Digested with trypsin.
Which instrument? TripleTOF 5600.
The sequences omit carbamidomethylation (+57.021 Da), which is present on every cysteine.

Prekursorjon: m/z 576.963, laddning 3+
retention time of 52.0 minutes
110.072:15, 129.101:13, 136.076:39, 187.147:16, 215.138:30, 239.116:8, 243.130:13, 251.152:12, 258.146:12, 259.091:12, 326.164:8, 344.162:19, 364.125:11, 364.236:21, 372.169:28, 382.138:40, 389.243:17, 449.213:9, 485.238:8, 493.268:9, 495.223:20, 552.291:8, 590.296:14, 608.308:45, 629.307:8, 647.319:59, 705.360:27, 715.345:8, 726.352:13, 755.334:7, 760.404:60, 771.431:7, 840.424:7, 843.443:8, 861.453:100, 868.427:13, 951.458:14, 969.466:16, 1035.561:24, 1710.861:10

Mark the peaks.
110.07  H immonium
129.10  y1-H2O
136.08  Y immonium
215.14  internal-TL
251.15  internal-LH
258.15  y2-H2O
259.09  internal-EE
364.13  internal-HED-H2O
364.24  b3
382.14  internal-HED
389.24  y3
485.24  b8²⁺
493.27  b4
495.22  internal-LHED
552.29  y9-H2O²⁺
590.30  b5-H2O
608.31  b5
629.31  y5-H2O
647.32  y5
705.36  b6
760.40  y6
840.42  a7
843.44  y7-H2O
861.45  y7
868.43  b7
951.46  b8-H2O
969.47  b8

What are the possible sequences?
LLHEDPYTLEEIEK - high, 99%

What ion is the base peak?
The ion observed at m/z 861.453 is y7. It represents the last 7 residues (TLEEIEK), charge 1+.

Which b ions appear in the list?
b3, b4, b5, b6, b7 and b8.

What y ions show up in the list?
y3, y5, y6 and y7.